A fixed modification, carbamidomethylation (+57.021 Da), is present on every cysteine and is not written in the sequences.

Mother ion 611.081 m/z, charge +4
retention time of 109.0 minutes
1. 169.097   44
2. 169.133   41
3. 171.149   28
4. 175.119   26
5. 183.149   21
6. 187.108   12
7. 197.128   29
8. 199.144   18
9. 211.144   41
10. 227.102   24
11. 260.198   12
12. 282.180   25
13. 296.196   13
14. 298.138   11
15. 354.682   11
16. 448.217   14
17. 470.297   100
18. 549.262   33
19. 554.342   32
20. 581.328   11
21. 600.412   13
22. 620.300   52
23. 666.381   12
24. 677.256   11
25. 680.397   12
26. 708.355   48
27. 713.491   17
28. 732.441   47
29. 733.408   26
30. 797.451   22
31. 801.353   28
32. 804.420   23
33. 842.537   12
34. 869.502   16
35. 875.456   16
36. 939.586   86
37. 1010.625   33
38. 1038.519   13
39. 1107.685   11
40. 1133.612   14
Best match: GAVHSYEGIPVVVTYHPAYLLR (strong, 90%)
Mods: none; Molecular formula: C115H173N29O30; Monoisotopic mass: 2440.2903 Da; Explained intensity: 13%; Backbone bonds with an ion: 6 of 21; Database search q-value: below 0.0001; Source protein: Type-4 uracil-DNA glycosylase (Rmet_1397, Q1LNJ6); Protein positions: 270-291
Labelled peaks: y1 at 175.119 | y6 at 732.441 | y7 at 869.502 | y9 at 1133.612 | y11^2 at 666.381 | b8 at 801.353
Probably mixed in: IPAPELGAIVIK/2 at m/z 610.88, with b2 at 211.144 | y2 at 260.198 | b3 at 282.180 | y6 at 600.412 | y7 at 713.491 | y8 at 842.537 | y9 at 939.586 | y10 at 1010.625 | y11 at 1107.685

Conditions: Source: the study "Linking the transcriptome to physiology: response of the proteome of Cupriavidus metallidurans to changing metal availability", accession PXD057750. Organism: Cupriavidus metallidurans CH34. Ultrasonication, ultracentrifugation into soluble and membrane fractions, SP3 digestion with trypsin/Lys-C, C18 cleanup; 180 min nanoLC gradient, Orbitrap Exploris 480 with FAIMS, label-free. Experimental condition: medium: Tris-buffered mineral salt medium with sodium gluconate. The protein sample was treated with trypsin for digestion. Fragment spectra were generated by HCD and measured on Orbitrap Exploris 480.